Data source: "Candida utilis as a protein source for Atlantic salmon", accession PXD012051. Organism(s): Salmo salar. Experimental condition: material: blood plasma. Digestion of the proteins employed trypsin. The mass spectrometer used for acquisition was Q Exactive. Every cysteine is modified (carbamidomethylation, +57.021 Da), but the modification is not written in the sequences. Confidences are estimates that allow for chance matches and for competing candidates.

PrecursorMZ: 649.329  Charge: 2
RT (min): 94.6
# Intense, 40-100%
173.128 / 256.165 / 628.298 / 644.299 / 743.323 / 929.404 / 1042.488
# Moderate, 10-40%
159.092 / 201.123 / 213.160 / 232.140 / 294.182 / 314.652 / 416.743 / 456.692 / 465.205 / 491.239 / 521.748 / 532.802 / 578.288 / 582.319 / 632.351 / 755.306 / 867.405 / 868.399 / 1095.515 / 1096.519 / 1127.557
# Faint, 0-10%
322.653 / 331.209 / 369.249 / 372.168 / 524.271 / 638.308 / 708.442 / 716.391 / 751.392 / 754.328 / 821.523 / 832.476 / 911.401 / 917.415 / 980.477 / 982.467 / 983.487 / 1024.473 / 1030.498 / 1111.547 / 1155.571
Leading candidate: (carb)-VLLWDHCGVR (leaning)
Assignments: 159.092 is imm. W, 256.165 is b_2, 314.652 is y_5++, 331.209 is y_3, 369.249 is b_3, 372.168 is y_6++, 456.692 is y_7-NH3++, 465.205 is y_7++, 491.239 is y_4, 521.748 is y_8++, 578.288 is y_9++, 628.298 is y_5, 743.323 is y_6, 911.401 is y_7-H2O, 929.404 is y_7, 1024.473 is b_8, 1042.488 is y_8, 1155.571 is y_9